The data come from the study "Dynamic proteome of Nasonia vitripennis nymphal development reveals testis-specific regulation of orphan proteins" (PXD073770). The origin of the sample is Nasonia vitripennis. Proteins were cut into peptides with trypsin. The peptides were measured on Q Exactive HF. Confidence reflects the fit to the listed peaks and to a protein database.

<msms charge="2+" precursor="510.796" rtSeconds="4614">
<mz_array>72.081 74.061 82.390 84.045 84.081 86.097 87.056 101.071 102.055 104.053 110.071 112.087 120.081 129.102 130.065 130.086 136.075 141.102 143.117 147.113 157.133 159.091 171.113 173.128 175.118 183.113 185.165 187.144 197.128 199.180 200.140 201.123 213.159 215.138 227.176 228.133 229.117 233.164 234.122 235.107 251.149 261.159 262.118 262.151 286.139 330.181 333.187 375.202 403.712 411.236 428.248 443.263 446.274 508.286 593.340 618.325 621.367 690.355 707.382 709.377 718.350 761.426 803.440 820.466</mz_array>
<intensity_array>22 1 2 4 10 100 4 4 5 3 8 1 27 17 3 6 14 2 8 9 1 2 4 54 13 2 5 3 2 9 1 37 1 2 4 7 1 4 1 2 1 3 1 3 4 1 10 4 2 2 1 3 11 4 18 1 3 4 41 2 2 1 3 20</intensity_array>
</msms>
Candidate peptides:
- SLINFLASR [almost certain, 99%]
Modifications: none
Theoretical neutral mass: 1019.5764 Da
Bonds covered: 7 of 8
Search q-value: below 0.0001
Residues the ladder does not order: S1-L2
Ions assigned: 86.097 (Imm-L/I), 87.056 (Imm-N), 112.087 (Imm-R-NH3), 120.081 (Imm-F), 173.128 (a2), 175.118 (y1), 183.113 (b2-H2O), 199.180 (int LI-CO), 200.140 (int IN-CO), 201.123 (b2), 227.176 (int LI), 228.133 (int IN), 233.164 (int FL-CO), 234.122 (int NF-CO), 261.159 (int FL), 262.118 (int NF), 262.151 (y2), 333.187 (y3), 375.202 (int INF), 428.248 (b4), 446.274 (y4), 593.340 (y5), 690.355 (y6-NH3), 707.382 (y6), 803.440 (y7-NH3), 820.466 (y7)